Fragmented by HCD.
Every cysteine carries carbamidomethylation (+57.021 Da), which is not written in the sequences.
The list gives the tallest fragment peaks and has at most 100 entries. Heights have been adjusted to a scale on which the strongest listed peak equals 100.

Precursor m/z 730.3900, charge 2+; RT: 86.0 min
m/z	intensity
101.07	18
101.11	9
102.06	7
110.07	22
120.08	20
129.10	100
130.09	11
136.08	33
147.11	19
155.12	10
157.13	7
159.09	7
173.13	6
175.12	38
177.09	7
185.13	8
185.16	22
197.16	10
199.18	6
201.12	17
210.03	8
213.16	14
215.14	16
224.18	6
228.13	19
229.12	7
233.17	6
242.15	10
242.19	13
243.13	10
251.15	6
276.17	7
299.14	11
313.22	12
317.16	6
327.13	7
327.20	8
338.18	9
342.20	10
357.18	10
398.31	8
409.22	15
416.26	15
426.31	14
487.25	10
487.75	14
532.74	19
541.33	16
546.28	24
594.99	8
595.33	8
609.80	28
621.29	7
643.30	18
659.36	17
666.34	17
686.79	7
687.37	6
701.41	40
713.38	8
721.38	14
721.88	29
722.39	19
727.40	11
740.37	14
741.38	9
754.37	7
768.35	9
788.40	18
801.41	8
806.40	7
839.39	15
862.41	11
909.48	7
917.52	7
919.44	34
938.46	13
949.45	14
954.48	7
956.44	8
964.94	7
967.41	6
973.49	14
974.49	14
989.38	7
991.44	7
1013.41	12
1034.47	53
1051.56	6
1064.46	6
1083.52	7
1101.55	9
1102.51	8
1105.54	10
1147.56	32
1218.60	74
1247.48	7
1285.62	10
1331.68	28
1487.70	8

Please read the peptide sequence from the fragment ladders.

For the precursor at m/z 730.3900 in charge state 2+, the neutral mass is 1458.765 Da.

y series, C-terminal residue first, counted from water plus a proton (19.018):
y1 175.12: +156.10 = R
y2 338.18: +163.06 = Y
y3 409.22: +71.04 = A
y4 546.28: +137.06 = H
y5 659.36: +113.08 = L/I
y6 788.40: +129.04 = E
y7 919.44: +131.04 = M
y8 1034.47: +115.03 = D
y9 1147.56: +113.09 = L/I
y10 1218.60: +71.04 = A
y11 1331.68: +113.08 = L/I
Last y ion to MH+: 128.09 = K

The b series goes from the N-terminus, and its starting value is a proton (1.007):
b2 242.19: +241.18 = a gap consistent with K + L/I
b3 313.22: +71.03 = A
b4 426.31: +113.09 = L/I
b5 541.33: +115.02 = D
b7 801.41: +260.08 = a gap consistent with E + M
b9 1051.56: +250.15 = a gap consistent with H + L/I
Step from the final b ion to the whole peptide (MH+ - H2O): 390.20 = a gap, not read here

Matched peptide: KLALDMEIHAYR. Calculated mass: 1458.765 Da. These steps cannot tell L from I.

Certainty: 0.99
Marked peaks:
101.11 a1+
102.06 Imm-E
110.07 Imm-H
136.08 Imm-Y
175.12 y1+
224.18 b2-H2O+
242.19 b2+
313.22 b3+
338.18 y2+
398.31 a4+
409.22 y3+
426.31 b4+
541.33 b5+
546.28 y4+
609.80 y10++
659.36 y5+
666.34 y11++
721.38 parent-H2O++
721.88 parent-NH3++
788.40 y6+
801.41 b7+
919.44 y7+
1034.47 y8+
1051.56 b9+
1147.56 y9+
1218.60 y10+
1331.68 y11+